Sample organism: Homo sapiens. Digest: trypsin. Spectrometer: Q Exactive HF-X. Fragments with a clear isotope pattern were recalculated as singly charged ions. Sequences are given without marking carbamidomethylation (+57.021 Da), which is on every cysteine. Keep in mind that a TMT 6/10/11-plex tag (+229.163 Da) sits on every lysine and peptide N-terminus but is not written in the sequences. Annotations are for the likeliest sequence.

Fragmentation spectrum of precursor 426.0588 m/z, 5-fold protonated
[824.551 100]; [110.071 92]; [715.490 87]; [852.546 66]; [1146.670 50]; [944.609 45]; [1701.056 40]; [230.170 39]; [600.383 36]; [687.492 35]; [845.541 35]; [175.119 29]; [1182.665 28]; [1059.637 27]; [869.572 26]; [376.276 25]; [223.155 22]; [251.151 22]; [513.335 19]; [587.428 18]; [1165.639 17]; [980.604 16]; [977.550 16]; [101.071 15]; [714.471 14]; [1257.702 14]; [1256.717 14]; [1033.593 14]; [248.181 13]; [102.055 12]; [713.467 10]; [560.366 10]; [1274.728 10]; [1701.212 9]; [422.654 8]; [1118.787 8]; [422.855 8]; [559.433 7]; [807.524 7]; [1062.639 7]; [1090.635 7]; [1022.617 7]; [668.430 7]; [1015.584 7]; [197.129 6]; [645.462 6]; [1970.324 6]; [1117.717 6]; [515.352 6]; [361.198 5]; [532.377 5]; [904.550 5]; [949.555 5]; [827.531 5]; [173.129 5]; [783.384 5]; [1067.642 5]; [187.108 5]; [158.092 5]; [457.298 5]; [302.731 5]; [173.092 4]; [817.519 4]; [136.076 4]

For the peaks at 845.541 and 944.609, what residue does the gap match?
The residue matching the gap of 99.068 is valine (V), residue mass 99.068.

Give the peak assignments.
[(101.071, "immonium Q"), (102.055, "immonium E"), (110.071, "immonium H"), (158.092, "y1-NH3"), (175.119, "y1"), (230.170, "whole tag"), (422.654, "prec-NH3^5"), (422.855, "prec-NH3^5 isotope"), (515.352, "y2-NH3"), (532.377, "y2"), (559.433, "a1"), (587.428, "b1"), (645.462, "y3"), (687.492, "a2"), (715.490, "b2"), (824.551, "a3"), (827.531, "y5-H2O"), (845.541, "y5"), (852.546, "b3"), (944.609, "y6"), (980.604, "b4"), (1059.637, "y7"), (1067.642, "b5"), (1146.670, "y8"), (1165.639, "b6-NH3"), (1182.665, "b6"), (1256.717, "y9-H2O"), (1257.702, "y9-NH3"), (1274.728, "y9")]

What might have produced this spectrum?
KQHQSDVEALKR [0.99]

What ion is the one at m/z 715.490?
For m/z 715.490, the assignment is b2: the first 2 residues (KQ), charge 1+.

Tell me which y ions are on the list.
y1, y2, y3, y5, y6, y7, y8 and y9.

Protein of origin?
TRIO and F-actin-binding protein (TRIOBP, Q9H2D6), residues 2189 to 2200.

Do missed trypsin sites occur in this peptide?
Missed sites: 2, after K1 and K11.